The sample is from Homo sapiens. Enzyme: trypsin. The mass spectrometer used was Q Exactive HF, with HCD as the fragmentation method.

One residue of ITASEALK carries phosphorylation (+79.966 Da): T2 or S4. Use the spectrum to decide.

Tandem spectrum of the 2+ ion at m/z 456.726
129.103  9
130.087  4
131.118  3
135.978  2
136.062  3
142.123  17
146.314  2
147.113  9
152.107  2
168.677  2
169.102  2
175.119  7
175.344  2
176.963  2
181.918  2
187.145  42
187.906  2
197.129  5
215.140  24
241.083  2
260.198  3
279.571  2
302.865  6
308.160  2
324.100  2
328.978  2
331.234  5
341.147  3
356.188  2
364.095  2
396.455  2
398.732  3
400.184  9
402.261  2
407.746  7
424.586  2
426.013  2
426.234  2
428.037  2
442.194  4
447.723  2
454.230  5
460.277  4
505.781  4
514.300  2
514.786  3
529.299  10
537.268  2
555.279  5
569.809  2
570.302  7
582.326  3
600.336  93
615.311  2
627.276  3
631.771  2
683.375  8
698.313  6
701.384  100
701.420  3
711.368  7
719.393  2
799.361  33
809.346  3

Site assignment: S4 (ITAS(ph)EALK). Ion(s) b2 at 215.140, y5 at 627.276 and y6 at 698.313: match for S4, no match for T2.

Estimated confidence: 0.99
Annotation: y1 (147.113); y2 (260.198); y3 (331.234); y4 (460.277); y5 (627.276); y6 (698.313); y7 (799.361); y7²⁺ (400.184); b2 (215.140); y1-H2O (129.103); y1-NH3 (130.087); y5-H3PO4 (529.299); y6-H3PO4 (600.336); y6-NH3²⁺ (341.147); y7-H3PO4 (701.384); b2-H2O (197.129); b6-H3PO4 (555.279); a2 (187.145); prec-H2O²⁺ (447.723)